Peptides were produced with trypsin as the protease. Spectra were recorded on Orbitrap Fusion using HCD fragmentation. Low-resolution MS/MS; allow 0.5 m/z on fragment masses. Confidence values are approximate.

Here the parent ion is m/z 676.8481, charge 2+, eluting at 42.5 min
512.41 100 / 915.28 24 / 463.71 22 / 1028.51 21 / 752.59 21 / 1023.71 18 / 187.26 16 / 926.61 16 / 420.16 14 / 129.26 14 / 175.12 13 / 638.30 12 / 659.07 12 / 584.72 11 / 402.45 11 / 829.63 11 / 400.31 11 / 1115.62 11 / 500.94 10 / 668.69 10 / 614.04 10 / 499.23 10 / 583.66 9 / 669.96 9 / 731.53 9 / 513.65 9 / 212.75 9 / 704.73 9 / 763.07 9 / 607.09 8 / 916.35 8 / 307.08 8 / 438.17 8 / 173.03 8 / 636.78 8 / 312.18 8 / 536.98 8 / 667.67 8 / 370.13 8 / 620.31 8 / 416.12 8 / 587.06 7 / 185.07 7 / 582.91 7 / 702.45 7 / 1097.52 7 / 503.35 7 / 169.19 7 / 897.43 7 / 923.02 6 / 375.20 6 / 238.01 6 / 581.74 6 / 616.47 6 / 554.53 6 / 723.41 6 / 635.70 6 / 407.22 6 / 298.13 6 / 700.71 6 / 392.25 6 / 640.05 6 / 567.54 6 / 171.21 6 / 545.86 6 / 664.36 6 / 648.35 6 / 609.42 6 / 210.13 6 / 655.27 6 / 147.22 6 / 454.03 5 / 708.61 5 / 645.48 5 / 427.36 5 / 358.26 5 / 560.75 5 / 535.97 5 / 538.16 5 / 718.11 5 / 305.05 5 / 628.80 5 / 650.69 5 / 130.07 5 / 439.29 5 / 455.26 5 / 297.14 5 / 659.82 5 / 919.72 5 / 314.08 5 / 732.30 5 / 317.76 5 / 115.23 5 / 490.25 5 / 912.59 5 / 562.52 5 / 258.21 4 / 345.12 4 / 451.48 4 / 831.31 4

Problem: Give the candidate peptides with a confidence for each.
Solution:
- LTDPPGLC[Carbamidomethyl]PGPTK (99%)

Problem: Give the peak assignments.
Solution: 129.26 is y1-18 | 147.22 is y1 | 187.26 is a2 | 402.45 is y4 | 427.36 is b4 | 499.23 is y5 | 512.41 is y10^2 | 829.63 is y8 | 926.61 is y9 | 1023.71 is y10